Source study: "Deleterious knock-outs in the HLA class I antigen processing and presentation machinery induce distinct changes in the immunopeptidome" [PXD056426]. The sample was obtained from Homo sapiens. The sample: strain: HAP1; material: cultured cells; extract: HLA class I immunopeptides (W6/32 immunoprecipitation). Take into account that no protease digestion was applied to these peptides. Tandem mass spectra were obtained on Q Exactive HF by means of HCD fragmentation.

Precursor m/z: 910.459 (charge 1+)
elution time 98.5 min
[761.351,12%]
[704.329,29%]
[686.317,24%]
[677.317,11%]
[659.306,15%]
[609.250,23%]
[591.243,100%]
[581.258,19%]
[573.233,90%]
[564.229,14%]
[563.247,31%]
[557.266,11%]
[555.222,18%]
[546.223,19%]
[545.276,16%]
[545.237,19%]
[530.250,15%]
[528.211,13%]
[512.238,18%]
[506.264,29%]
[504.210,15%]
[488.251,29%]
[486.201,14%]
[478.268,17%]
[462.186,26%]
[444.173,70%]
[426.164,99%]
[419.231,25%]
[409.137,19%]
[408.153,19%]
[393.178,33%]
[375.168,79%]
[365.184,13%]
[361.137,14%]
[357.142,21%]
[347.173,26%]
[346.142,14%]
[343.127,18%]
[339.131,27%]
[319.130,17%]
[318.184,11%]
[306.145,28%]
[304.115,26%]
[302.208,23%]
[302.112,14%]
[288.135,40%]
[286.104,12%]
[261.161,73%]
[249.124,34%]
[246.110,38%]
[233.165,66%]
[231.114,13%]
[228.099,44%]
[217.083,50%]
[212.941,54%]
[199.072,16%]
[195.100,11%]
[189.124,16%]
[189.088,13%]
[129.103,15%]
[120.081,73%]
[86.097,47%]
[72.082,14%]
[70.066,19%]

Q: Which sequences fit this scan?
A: SESGTFLGL (0.99)

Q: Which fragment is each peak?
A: y2 189.124, y3 302.208, b2 217.083, b3 304.115, b4 361.137, b5 462.186, b6 609.250, b4-H2O 343.127, b5-H2O 444.173, b6-H2O 591.243, b7-H2O 704.329, b8-H2O 761.351, a2 189.088, a6 581.258, internal-SGT-H2O 228.099, internal-SGT 246.110, internal-GTF-H2O 288.135, internal-GTF 306.145, internal-FLG 318.184, internal-SGTF 393.178, internal-GTFL 419.231, immonium L/I 86.097, immonium F 120.081

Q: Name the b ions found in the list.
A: b2, b3, b4, b5 and b6.

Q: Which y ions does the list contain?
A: y2 and y3.